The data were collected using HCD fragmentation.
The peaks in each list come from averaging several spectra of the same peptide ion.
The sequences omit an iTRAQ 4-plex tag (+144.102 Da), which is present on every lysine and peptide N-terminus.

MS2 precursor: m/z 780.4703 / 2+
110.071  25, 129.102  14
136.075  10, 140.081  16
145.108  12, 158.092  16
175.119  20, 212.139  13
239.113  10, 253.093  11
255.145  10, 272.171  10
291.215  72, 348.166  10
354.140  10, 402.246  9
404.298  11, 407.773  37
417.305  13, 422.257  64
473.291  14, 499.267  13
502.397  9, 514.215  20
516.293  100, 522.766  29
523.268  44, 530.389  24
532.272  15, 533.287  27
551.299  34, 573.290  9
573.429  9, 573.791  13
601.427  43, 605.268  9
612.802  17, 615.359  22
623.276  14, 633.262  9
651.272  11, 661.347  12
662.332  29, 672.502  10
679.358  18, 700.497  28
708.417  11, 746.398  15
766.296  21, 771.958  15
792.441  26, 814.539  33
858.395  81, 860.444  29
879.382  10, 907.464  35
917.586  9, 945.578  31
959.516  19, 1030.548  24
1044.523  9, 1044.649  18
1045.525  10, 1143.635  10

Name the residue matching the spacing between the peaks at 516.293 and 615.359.
The gap amounts to 99.066; the matching residue is valine (V) at residue mass 99.068.

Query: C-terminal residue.
The residue is arginine (R).

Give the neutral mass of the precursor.
That works out to 1558.926 Da: (m/z − 1.00728) × 2.

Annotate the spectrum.
175.119 y1 +R; 272.171 y2 +P; 516.293 y4 +PF; 615.359 y5 +V; 746.398 y6 +M; 860.444 y7 +N; 959.516 y8 +V; 1030.548 y9 +A; 1143.635 y10 +L; 417.305 b1 +K; 530.389 b2 +L; 601.427 b3 +A; 700.497 b4 +V; 814.539 b5 +N; 407.773 b5++; 945.578 b6 +M; 473.291 b6++; 1044.649 b7 +V; 158.092 y1-NH3; 255.145 y2-NH3; 499.267 y4-NH3; 502.397 a2; 573.429 a3; 672.502 a4; 917.586 a6; 771.958 precursor-NH3++; 145.108 tag ion

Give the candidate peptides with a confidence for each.
#1 KLAVNMVPFPR (confidence 0.99)